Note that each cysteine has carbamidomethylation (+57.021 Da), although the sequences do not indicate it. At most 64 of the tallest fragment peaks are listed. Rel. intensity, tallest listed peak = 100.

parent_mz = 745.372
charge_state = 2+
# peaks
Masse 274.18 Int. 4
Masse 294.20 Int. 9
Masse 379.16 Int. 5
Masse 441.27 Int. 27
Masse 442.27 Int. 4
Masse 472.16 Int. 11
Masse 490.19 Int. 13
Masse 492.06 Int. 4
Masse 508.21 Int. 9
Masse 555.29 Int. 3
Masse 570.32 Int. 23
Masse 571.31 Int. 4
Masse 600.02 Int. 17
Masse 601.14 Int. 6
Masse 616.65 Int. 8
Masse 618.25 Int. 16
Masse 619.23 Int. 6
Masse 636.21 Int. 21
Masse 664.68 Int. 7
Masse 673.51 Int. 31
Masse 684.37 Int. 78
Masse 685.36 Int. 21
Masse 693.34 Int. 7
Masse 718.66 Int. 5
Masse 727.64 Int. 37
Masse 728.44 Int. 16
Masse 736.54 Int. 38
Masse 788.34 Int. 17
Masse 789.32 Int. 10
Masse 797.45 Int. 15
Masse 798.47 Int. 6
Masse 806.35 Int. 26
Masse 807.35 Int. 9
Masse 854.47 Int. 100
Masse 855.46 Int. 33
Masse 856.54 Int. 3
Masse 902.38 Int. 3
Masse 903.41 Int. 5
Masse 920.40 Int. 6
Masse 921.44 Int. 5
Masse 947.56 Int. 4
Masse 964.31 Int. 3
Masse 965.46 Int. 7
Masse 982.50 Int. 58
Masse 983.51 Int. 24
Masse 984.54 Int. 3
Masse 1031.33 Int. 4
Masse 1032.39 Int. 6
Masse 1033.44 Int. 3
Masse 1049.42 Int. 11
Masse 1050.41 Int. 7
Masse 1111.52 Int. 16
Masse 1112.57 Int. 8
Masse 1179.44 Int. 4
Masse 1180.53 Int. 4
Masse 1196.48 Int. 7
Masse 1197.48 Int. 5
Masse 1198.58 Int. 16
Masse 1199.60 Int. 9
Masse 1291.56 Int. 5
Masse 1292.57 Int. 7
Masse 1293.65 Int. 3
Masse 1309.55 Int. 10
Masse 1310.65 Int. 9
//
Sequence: GSFSEQGINEFLR[+6.0201]
Certainty: very high, 99%
Mods: a heavy SILAC label on R13
Chemical formula: C59[13C]6H98N18O22
Theoretical neutral mass: 1488.7304 Da
Intensity explained: 86%
Measured neutral mass: 1488.729 Da
Explained peaks: 274.18 = b3-H2O, 294.20 = y2, 379.16 = b4, 441.27 = y3, 442.27 = y3 M+1, 490.19 = b5-H2O, 508.21 = b5, 570.32 = y4, 571.31 = y4 M+1, 600.02 = y10++, 618.25 = b6-H2O, 636.21 = b6, 673.51 = y11++, 684.37 = y5, 685.36 = y5 M+1, 693.34 = b7, 736.54 = parent-H2O++, 788.34 = b8-H2O, 797.45 = y6, 798.47 = y6 M+1, 806.35 = b8, 807.35 = b8 M+1, 854.47 = y7, 855.46 = y7 M+1, 902.38 = b9-H2O, 903.41 = b9-NH3, 920.40 = b9, 921.44 = b9 M+1, 965.46 = y8-NH3, 982.50 = y8, 983.51 = y8 M+1, 1031.33 = b10-H2O, 1032.39 = b10-NH3, 1033.44 = b10-NH3 M+1, 1049.42 = b10, 1050.41 = b10 M+1, 1111.52 = y9, 1112.57 = y9 M+1, 1179.44 = b11-NH3, 1180.53 = y10-H2O, 1196.48 = b11, 1197.48 = b11 M+1, 1198.58 = y10, 1199.60 = y10 M+1, 1291.56 = b12-H2O, 1292.57 = b12-NH3, 1293.65 = b12-NH3 M+1, 1309.55 = b12, 1310.65 = b12 M+1

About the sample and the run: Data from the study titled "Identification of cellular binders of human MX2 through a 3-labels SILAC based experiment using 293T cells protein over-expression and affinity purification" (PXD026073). Taxonomy: Homo sapiens. Conditions of this sample: strain: 293T; material: cell lysate; extract: streptavidin affinity purification. enzyme=trypsin. Data were collected on LTQ Orbitrap Velos. Fragment m/z values are accurate only to about 0.5.